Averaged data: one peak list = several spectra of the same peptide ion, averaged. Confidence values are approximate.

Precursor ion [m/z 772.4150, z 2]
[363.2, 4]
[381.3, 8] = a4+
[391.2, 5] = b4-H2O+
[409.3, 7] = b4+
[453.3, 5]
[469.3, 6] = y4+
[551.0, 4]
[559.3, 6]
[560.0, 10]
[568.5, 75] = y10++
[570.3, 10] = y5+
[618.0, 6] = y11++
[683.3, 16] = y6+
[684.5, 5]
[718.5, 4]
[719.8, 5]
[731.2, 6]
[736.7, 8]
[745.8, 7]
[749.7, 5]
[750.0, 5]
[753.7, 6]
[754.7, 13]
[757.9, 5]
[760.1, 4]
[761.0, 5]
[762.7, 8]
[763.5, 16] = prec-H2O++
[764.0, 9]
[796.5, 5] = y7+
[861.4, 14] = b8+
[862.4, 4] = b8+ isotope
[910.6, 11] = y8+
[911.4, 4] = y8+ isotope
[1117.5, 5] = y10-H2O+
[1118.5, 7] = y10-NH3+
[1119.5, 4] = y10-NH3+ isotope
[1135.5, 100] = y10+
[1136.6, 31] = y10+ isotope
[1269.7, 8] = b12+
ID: Q(pyro)PTVPQNILTGHQK (confidence 99%)
Modifications: cyclisation to pyroglutamate on Q1 | Chemical formula: C68H110N20O21 | Calculated monoisotopic mass: 1542.8154 Da | Explained intensity: 73% | Bond coverage: 8 of 13 | Protein match: Protein transport protein sec31 (sec31, O13637) | Location: 248-261 | Organism: Schizosaccharomyces pombe | Residues whose order the peaks leave open: Q1-T3, P5-Q6, G11-H12, Q13-K14

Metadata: Source species: Schizosaccharomyces pombe. The peptide ions were fragmented by CID. Fragment tolerance: 0.5 m/z.